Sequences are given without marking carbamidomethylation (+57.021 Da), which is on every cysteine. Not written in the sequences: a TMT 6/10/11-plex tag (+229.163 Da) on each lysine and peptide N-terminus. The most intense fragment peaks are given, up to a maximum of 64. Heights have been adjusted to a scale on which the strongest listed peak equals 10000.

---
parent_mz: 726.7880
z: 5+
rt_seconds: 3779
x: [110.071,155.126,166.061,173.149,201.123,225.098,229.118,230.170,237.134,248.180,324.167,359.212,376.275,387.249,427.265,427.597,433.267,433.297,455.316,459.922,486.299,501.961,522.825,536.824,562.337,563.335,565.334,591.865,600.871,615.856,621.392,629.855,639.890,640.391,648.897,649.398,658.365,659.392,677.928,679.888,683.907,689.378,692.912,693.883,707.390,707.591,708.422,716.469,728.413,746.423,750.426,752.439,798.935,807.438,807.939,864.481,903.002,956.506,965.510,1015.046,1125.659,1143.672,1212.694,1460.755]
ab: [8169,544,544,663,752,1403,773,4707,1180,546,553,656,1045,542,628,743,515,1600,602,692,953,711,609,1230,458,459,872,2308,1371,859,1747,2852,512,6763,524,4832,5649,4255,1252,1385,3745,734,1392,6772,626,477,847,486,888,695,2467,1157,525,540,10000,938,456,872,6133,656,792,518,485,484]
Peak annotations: b12++ 807.939, Imm-H 110.071, b10++ 693.883, y8-H2O++ 640.391, b15++ 965.510, b9++ 658.365, y8++ 649.398, intact tag 230.170, y4 659.392, y9-H3PO4++ 683.907, b8++ 629.855, b11++ 750.426, y7-H2O++ 591.865, y2 433.297, y7++ 600.871, b6++ 536.824, internal VH 237.134, y10-H3PO4++ 752.439, y1 376.275, b5++ 486.299, b13++ 864.481, y5-H2O 728.413, b15-H2O++ 956.506, b7++ 565.334, internal LD 229.118, internal LS 201.123, y5 746.423, b1 359.212, b16++ 1015.046, b4-NH3++ 427.265, internal PK 455.316, b3++ 387.249, b12-H2O++ 798.935, y8+++ 433.267, b2 716.469, y3 562.337, y13-H3PO4++ 903.002
Potential peptides:
#1 EKGPTTGEGALDLSDVHS[Phospho]PPKSPEGK (0.60)
#2 EKGPTTGEGALDLSDVHSPPKS[Phospho]PEGK (0.40)
The fragments leave the site open.
Source protein: Centrosomal protein 43 (CEP43, O95684)
Residues: 139-164
Species: Homo sapiens
Neutral mass: 3628.904 Da

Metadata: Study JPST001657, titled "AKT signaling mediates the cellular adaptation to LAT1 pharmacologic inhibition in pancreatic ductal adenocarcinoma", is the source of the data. The sample under study is from Homo sapiens. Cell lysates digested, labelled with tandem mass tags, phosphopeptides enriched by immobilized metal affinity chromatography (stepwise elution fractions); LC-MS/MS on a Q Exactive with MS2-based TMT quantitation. Digestion: trypsin. Spectrometer: Q Exactive.